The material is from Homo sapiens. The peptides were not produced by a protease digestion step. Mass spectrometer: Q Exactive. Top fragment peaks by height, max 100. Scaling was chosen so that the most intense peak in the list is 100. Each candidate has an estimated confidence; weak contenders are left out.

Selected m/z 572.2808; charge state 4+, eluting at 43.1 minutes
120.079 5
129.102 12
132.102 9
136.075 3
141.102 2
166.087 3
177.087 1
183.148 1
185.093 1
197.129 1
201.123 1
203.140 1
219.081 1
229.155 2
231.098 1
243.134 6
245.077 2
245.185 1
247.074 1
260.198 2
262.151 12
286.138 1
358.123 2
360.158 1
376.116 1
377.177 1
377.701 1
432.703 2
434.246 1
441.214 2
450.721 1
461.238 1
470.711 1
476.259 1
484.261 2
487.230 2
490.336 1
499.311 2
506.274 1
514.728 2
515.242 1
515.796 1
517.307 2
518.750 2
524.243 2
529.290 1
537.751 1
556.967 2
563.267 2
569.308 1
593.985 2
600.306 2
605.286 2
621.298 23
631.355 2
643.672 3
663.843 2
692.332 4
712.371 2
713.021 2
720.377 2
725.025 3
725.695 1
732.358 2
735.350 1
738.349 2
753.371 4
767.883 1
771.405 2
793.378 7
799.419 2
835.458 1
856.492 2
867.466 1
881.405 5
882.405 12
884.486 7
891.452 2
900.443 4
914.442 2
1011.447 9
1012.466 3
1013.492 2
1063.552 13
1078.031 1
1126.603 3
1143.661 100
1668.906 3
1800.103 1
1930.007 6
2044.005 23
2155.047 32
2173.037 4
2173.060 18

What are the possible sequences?
[+42.0106]-AEDMETKIKNYKTAPFDSR
Reliability: 0.99

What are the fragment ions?
y2	262.151
y3	377.177
y4	524.243
y5	621.298
y6	692.332
y7	793.378
y8^2+	461.238
y11^2+	663.843
y12^2+	720.377
y14	1668.906
y14^3+	556.967
y16^3+	643.672
y17	2044.005
y18	2173.060
y18^3+	725.025
b3	358.123
y3-NH3	360.158
y17-H2O^2+	1013.492
y18-H2O	2155.047
y18-H2O^2+	1078.031
b12-H2O^2+	738.349
int(EDM)	376.116
imm. F	120.079
imm. Y	136.075

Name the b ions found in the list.
b3.

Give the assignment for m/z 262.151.
The peak at m/z 262.151 is the ion y2, which here means the last 2 residues (SR), charge 1+.